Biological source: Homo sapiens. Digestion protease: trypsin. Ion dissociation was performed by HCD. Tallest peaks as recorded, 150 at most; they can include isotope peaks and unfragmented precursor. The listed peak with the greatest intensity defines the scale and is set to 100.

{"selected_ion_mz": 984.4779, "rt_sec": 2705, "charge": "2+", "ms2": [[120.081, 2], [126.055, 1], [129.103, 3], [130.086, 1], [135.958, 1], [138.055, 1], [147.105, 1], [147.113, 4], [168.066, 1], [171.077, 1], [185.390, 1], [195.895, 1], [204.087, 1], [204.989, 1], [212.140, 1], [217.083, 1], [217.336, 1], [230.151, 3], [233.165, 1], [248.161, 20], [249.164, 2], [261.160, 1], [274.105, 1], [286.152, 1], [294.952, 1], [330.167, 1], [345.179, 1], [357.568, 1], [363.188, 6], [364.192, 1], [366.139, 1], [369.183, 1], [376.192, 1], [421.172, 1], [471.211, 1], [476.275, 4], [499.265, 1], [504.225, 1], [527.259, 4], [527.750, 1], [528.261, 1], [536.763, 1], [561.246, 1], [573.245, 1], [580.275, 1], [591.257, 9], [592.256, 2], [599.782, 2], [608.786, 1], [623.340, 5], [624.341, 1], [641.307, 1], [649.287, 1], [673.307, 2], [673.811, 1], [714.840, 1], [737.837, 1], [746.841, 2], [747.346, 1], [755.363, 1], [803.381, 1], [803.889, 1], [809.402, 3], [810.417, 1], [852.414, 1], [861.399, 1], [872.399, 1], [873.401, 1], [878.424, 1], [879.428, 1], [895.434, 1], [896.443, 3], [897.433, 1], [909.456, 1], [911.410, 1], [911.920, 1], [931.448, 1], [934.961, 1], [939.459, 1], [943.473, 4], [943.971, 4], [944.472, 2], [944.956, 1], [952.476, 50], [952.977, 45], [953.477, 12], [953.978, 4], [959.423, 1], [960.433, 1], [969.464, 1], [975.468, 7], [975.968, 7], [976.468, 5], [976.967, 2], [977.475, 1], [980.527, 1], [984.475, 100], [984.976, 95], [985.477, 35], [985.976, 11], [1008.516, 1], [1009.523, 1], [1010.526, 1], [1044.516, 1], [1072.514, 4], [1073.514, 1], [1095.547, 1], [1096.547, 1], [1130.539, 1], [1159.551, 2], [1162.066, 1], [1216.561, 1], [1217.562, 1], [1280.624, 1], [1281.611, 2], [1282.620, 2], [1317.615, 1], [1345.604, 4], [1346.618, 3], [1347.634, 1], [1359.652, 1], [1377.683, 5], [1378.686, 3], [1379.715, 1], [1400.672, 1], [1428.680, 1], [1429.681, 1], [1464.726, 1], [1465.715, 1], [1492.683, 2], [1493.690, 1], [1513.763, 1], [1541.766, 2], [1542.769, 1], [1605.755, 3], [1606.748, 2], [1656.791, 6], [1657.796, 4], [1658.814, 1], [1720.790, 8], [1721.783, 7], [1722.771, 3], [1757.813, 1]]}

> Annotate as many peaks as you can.
y1 +K (147.11); y2 +T (248.16); y3 +D (363.19); y4 +L (476.28); y5 +F (623.34); y7 +GE (809.40); y8 +S (896.44); y9 +L (1009.52); y10 +S (1096.55); y12 +PS (1280.62); y13 +P (1377.68); y14 +S (1464.73); b2 +RE (286.15); b4 +M[+15.9949]A (504.23); b5 +S (591.26); b8 +PPS (872.40); b9 +S (959.42); b10 +L (1072.51); b10 2+ (536.76); b11 +S (1159.55); b11 2+ (580.28); b12 +G (1216.56); b12 2+ (608.79); b13 +E (1345.60); b13 2+ (673.31); b14 +F (1492.68); b14 2+ (746.84); b15 +L (1605.76); b15 2+ (803.38); b16 +D (1720.79); b17 2+ +T (911.41); y1-H2O (129.10); y1-NH3 (130.09); y2-H2O (230.15); y3-H2O (345.18); y8-H2O (878.42); y8-NH3 (879.43); y17-H2O 2+ (897.43); b5-CH4SO (527.26); b5-H2O (573.25); b9-CH4SO (895.43); b9-H2O 2+ (471.21); b10-CH4SO (1008.52); b10-H2O 2+ (527.75); b11-CH4SO (1095.55); b12-H2O 2+ (599.78); b13-CH4SO (1281.61); b14-CH4SO (1428.68); b14-H2O 2+ (737.84); b15-CH4SO (1541.77); b16-CH4SO (1656.79); a10 (1044.52); a13 (1317.62); precursor-CH4SO 2+ (952.48); precursor-H2O 2+ (975.47); precursor 2+ (984.48); internal DT (217.08); internal FL-CO (233.17); internal FL (261.16); internal SGE (274.11); internal LDT (330.17); internal SGEF (421.17); immonium F (120.08); y2 isotope (249.16); y3 isotope (364.19); b5-CH4SO isotope (528.26); b5 isotope (592.26); y5 isotope (624.34); b13 2+ isotope (673.81); b14 2+ isotope (747.35); b15 2+ isotope (803.89); b8 isotope (873.40); b17 2+ isotope (911.92); precursor-CH4SO 2+ isotope (952.98); precursor-CH4SO 2+ 2nd isotope (953.48); precursor-CH4SO 2+ 3rd isotope (953.98); b9 isotope (960.43); precursor-H2O 2+ isotope (975.97); precursor-H2O 2+ 2nd isotope (976.47); precursor-H2O 2+ 3rd isotope (976.97); precursor 2+ isotope (984.98); precursor 2+ 2nd isotope (985.48); precursor 2+ 3rd isotope (985.98); y9 isotope (1010.53); b10 isotope (1073.51); b12 isotope (1217.56); b13-CH4SO isotope (1282.62); b13 isotope (1346.62); y13 isotope (1378.69); b14-CH4SO isotope (1429.68); b14 isotope (1493.69); b15-CH4SO isotope (1542.77); b15 isotope (1606.75); b16-CH4SO isotope (1657.80); b16 isotope (1721.78)

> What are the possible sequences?
REM[+15.9949]ASPPSSLSGEFLDTK (0.99)

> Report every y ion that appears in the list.
y1, y2, y3, y4, y5, y7, y8, y9, y10, y12, y13 and y14.

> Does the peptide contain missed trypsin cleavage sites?
The chain stayed uncut after R1, which makes 1.

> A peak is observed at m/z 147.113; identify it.
What appears at m/z 147.113 is y1, namely the last residue (K), charge 1+.